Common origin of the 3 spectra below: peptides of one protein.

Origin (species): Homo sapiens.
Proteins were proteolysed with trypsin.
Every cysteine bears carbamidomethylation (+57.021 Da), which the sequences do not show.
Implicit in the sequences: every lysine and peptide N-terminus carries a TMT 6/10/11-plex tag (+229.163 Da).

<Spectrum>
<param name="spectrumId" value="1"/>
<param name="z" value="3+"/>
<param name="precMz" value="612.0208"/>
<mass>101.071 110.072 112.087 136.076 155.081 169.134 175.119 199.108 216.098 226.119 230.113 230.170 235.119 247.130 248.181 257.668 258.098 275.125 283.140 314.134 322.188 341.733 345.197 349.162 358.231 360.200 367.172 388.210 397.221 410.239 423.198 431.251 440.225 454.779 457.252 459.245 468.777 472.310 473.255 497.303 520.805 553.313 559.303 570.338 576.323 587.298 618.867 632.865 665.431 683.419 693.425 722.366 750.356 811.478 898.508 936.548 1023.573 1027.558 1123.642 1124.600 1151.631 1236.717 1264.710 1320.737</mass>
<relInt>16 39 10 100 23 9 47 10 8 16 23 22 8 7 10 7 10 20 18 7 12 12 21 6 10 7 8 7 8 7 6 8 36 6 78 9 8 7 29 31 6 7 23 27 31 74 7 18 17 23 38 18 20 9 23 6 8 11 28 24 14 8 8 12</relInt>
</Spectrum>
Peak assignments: 175.119 is y1+ +R | 360.200 is y3+ +GQ | 457.252 is y4+ +P | 570.338 is y5+ +L | 683.419 is y6+ +L | 811.478 is y7+ +Q | 898.508 is y8+ +S | 1027.558 is y9+ +E | 1124.600 is y10+ +P | 1320.737 is y12+ +PV | 358.231 is b1+ +Q | 257.668 is b2++ +R | 936.548 is b6+ | 468.777 is b6++ | 1023.573 is b7+ +S | 1151.631 is b8+ +Q | 576.323 is b8++ | 1264.710 is b9+ +L | 632.865 is b9++ | 440.225 is y4-NH3+ | 553.313 is y5-NH3+ | 497.303 is b2-NH3+ | 693.425 is b4-NH3+ | 1123.642 is a8+ | 155.081 is PG internal | 216.098 is SQ internal | 283.140 is PGQ internal | 314.134 is PES internal | 101.071 is imm. Q | 112.087 is imm. R-NH3 | 230.170 is whole tag
Call: QRPVPESQLLPGQR (99%)

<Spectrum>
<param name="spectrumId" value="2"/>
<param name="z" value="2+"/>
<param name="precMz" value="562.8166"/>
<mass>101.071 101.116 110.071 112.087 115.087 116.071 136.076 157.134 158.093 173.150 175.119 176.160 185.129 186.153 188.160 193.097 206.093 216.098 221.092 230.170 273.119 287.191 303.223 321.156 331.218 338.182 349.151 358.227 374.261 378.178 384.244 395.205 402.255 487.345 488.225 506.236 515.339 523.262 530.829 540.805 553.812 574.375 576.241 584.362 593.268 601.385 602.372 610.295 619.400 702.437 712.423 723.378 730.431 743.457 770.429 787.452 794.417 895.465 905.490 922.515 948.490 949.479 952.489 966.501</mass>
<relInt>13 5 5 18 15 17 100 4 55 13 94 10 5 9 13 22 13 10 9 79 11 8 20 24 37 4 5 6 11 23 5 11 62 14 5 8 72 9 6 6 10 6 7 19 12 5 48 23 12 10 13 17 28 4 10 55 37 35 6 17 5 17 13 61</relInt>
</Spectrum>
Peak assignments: 175.119 is y1+ +R | 338.182 is y2+ +Y | 395.205 is y3+ +G | 523.262 is y4+ +Q | 610.295 is y5+ +S | 723.378 is y6+ +L | 794.417 is y7+ +A | 331.218 is b1+ +T | 402.255 is b2+ +A | 515.339 is b3+ +L | 602.372 is b4+ +S | 730.431 is b5+ +Q | 787.452 is b6+ +G | 158.093 is y1-NH3+ | 321.156 is y2-NH3+ | 378.178 is y3-NH3+ | 506.236 is y4-NH3+ | 593.268 is y5-NH3+ | 384.244 is b2-H2O+ | 584.362 is b4-H2O+ | 712.423 is b5-H2O+ | 770.429 is b6-NH3+ | 303.223 is a1+ | 374.261 is a2+ | 487.345 is a3+ | 574.375 is a4+ | 702.437 is a5+ | 553.812 is prec-H2O++ | 157.134 is AL-CO internal | 185.129 is AL internal | 193.097 is GY-CO internal | 216.098 is SQ internal | 221.092 is GY internal | 273.119 is SQG internal | 349.151 is QGY internal | 101.071 is imm. Q | 112.087 is imm. R-NH3 | 136.076 is imm. Y | 230.170 is whole tag
Call: TALSQGYR (99%)

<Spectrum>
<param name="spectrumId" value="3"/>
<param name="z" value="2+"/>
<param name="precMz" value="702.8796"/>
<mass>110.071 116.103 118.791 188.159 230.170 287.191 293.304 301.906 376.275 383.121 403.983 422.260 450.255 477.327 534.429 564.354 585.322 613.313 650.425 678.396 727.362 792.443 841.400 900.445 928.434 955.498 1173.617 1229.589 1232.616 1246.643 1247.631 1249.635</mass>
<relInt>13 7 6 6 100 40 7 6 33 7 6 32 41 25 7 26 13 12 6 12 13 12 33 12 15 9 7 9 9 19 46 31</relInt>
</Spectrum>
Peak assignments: 376.275 is y1+ +K | 477.327 is y2+ +T | 564.354 is y3+ +S | 678.396 is y4+ +N | 792.443 is y5+ +N | 955.498 is y6+ +Y | 287.191 is b1+ +G | 450.255 is b2+ +Y | 613.313 is b3+ +Y | 727.362 is b4+ +N | 841.400 is b5+ +N | 928.434 is b6+ +S | 422.260 is a2+ | 585.322 is a3+ | 900.445 is a6+ | 230.170 is whole tag
Call: GYYNNSTK (99%)

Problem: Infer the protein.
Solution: Tyrosine-protein kinase Lyn (LYN, P07948).

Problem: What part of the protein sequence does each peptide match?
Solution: QRPVPESQLLPGQR (42-55), GYYNNSTK (264-271), TALSQGYR (454-461).

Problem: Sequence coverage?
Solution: 6% of the sequence (30 out of 512 residues).